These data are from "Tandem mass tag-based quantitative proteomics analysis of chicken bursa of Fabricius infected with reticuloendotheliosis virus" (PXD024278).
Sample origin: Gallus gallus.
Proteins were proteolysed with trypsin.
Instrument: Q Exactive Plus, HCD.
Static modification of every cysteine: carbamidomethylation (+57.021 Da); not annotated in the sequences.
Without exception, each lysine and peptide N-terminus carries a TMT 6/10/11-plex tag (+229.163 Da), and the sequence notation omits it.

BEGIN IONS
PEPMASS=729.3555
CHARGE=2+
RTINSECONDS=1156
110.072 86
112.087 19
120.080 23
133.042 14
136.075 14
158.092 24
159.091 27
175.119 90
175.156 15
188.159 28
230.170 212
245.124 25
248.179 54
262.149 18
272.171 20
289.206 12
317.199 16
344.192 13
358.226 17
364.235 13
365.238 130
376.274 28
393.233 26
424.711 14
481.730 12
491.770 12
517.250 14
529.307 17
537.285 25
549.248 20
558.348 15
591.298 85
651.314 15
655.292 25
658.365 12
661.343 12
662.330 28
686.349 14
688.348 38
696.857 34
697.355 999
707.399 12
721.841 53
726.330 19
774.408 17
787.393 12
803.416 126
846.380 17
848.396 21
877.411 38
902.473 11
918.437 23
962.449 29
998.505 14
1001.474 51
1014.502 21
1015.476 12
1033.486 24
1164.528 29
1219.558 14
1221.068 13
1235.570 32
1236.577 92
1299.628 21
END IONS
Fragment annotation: 112.087 imm. R-NH3; 136.075 imm. Y; 158.092 y1-NH3; 159.091 imm. W; 175.119 y1; 230.170 tag ion; 245.124 y2-NH3; 262.149 y2; 344.192 y3-NH3; 365.238 a1; 393.233 b1; 591.298 b3-CH4SO; 655.292 b3; 662.330 b4-CH4SO; 697.355 prec-CH4SO++; 726.330 b4; 803.416 y7; 918.437 y8; 962.449 b6-CH4SO; 1001.474 y9-CH4SO; 1033.486 b7-CH4SO
ID: YM[+15.9949]DAWNAVSR 0.99
Modified residues: oxidation on M2
Bond coverage: 6 of 9
From protein: Mitochondrial import inner membrane translocase subunit (TIMM13, R4GGQ4)
Position in protein: 79-88
Species: Gallus gallus
Measured neutral mass: 1456.696 Da
Residues the ladder does not order: W5-V8